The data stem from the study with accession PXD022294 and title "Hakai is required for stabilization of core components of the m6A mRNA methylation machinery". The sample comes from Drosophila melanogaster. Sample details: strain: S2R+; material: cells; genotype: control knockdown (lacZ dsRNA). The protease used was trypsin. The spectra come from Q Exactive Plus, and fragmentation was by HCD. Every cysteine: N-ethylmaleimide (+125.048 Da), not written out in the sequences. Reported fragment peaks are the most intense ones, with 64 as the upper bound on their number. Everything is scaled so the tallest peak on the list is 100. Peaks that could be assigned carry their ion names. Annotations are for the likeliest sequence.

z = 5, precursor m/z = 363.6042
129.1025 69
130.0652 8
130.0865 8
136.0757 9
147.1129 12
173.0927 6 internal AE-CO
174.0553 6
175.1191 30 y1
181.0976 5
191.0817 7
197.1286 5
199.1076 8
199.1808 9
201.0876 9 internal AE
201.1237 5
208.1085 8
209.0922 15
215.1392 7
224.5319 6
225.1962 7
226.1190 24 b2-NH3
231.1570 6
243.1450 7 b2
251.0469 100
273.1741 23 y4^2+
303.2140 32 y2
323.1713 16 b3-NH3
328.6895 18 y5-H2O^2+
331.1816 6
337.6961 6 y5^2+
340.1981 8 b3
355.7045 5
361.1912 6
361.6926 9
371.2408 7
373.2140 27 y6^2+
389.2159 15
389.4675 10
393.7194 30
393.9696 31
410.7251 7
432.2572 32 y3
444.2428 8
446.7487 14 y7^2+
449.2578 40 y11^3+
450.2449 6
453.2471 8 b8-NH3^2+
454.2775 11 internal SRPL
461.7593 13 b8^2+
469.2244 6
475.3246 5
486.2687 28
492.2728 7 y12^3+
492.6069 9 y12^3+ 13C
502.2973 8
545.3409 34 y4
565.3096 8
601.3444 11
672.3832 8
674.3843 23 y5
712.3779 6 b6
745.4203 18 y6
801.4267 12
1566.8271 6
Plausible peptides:
1. KNPESRPLFAELEKR, very high, 99%
Modifications: none
Calculated monoisotopic mass: 1812.9846 Da
Error: -0.0 ppm
Share of listed intensity explained: 44%
Precursor neutral mass: 1812.985 Da
Residues whose order the peaks leave open: K1-N2, S5-R6, P7-L8